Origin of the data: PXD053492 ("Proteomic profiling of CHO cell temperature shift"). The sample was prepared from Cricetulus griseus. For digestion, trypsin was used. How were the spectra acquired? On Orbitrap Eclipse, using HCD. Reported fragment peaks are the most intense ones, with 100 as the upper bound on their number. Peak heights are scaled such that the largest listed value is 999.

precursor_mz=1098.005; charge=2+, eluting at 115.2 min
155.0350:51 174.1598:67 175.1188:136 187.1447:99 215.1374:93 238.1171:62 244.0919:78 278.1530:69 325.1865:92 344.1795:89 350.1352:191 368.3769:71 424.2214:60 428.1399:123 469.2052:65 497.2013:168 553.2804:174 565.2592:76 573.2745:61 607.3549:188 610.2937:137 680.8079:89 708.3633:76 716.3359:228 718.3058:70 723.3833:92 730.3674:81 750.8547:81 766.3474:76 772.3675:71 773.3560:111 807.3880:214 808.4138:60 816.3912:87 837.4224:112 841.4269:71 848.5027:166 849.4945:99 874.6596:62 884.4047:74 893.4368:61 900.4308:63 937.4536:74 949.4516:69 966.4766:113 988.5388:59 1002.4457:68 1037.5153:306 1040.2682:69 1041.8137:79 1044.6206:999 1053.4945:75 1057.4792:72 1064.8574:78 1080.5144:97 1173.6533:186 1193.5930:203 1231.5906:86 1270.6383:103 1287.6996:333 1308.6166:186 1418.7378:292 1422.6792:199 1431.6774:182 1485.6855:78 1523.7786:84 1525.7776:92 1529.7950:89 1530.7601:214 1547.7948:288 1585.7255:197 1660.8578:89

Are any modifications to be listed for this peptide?
None to report.

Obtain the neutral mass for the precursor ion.
It is 2193.995 Da, since (m/z − 1.00728) × 2 gives that value.

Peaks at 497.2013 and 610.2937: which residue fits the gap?
A difference of 113.0924 is observed; it matches leucine or isoleucine (L/I), residue mass 113.0841.

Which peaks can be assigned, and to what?
| m/z | ion |
|---|---|
| 278.1530 | y2 +MK |
| 553.2804 | y4 +FQ |
| 723.3833 | y6 +GI |
| 837.4224 | y7 +N |
| 966.4766 | y8 +E |
| 1037.5153 | y9 +A |
| 1193.5930 | y11 +GV |
| 1308.6166 | y12 +D |
| 1422.6792 | y13 +N |
| 1585.7255 | y14 +Y |
| 350.1352 | b3 +ADY |
| 497.2013 | b4 +F |
| 610.2937 | b5 +L |
| 773.3560 | b6 +Y |
| 949.4516 | y8-NH3 |
| 1053.4945 | y18-H2O 2+ |
| 469.2052 | a4 |
| 424.2214 | YFL internal |

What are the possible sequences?
ADYFLYNDGVAENGIFQMK (99%)

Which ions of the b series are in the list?
b3, b4, b5 and b6.

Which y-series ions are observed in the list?
y2, y4, y6, y7, y8, y9, y11, y12, y13 and y14.

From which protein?
Alpha-mannosidase (Man2a1, A0A8C2LPL6), residues 731 to 749 (not unique: other genes encoding it, 1).

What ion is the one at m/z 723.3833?
The peak at m/z 723.3833 is assigned to y6, which represents the last 6 residues (GIFQMK), charge 1+.